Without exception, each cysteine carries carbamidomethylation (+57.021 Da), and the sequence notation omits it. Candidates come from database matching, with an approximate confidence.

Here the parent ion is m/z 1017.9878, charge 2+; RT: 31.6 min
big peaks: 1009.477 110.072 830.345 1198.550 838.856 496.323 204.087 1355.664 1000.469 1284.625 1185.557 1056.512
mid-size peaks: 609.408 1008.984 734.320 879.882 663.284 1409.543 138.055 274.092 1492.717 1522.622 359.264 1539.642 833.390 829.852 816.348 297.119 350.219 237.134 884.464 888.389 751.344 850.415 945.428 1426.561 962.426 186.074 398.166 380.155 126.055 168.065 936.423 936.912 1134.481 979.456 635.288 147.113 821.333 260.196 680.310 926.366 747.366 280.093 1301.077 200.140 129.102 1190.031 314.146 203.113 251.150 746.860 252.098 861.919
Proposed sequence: no peptide assigned

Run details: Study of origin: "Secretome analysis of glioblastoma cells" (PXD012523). Material from Homo sapiens was analysed. Proteins were digested with trypsin. Run on Q Exactive, fragmented with HCD.